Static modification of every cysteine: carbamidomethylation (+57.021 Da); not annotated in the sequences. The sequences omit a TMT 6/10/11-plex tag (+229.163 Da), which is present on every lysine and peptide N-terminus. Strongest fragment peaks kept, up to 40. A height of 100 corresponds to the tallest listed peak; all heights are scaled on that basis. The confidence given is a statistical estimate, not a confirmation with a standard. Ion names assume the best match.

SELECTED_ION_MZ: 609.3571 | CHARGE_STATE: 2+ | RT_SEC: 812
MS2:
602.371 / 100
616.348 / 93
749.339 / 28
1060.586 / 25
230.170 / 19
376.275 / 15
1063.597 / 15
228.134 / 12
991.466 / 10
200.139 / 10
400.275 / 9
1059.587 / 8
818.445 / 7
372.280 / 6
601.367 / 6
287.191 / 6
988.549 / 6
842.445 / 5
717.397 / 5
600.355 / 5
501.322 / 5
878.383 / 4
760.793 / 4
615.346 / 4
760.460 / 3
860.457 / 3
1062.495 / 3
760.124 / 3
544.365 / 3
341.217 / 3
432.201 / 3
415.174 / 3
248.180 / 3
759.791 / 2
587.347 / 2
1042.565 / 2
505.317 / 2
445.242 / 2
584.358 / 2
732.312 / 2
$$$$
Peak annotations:
ion	m/z
intact tag	230.17
b1	287.19
a2	372.28
y1	376.28
b2	400.28
b3	501.32
y2	505.32
y3-H2O	584.36
p-H2O++	600.36
y3	602.37
b4	616.35
y4	717.40
y5	818.45
b6	842.45
Possible identities: {"GITDPEK": "very high"}
Modifications: only the fixed ones | Elemental formula: C48[13C]8H94N10[15N]2O17 | Monoisotopic mass: 1216.7069 Da | Intensity explained: 62% | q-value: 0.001 | Protein match: GMP synthase [glutamine-hydrolyzing] (CTHT_0036600, G0S7K1) | Protein positions: 298-304 | Taxon: Chaetomium thermophilum | Measured neutral mass: 1216.700 Da | Residues whose order the peaks leave open: none

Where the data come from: The biological material was derived from Thermochaetoides thermophila. The sample: strain: CGMCC 3.17990; material: mycelium; medium: CCM medium; time: 3 days growth; temperature: 30, 50 and 55 °C mixed in one TMT set; fraction: 8. The protease used was trypsin. Peptides were fragmented with HCD and the spectra were recorded on Q Exactive Plus.